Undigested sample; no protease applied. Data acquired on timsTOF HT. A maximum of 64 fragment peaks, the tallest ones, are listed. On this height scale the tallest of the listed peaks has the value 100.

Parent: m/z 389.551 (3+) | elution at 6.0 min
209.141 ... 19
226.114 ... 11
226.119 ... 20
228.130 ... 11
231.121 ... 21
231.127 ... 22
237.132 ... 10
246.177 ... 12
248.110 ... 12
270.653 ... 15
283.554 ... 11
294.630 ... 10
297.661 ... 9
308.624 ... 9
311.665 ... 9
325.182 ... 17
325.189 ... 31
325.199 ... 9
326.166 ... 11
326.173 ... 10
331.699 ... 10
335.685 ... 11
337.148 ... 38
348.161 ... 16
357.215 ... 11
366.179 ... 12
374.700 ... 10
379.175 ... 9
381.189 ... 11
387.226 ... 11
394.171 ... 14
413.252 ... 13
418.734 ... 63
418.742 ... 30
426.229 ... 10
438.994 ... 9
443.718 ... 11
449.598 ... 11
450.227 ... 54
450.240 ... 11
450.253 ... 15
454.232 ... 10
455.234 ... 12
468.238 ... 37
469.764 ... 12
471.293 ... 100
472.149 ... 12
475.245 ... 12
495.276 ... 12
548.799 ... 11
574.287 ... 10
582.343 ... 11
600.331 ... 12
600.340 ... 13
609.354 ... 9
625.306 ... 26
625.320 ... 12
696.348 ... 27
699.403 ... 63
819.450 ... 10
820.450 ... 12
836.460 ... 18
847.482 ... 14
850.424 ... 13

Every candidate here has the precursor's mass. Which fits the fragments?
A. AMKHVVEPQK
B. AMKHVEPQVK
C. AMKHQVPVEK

B: AMKHVEPQVK. Matched fragment ions of the b and y series: 5 for A, 8 for B and 4 for C.

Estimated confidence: near certain
Annotated peaks: 246.177 (y2), 471.293 (y4), 600.331 (y5), 699.403 (y6), 836.460 (y7), 418.734 (y7++), 468.238 (b4), 696.348 (b6), 357.215 (y3-NH3), 450.227 (b4-H2O), 366.179 (internal HVE), 454.232 (internal VEPQ)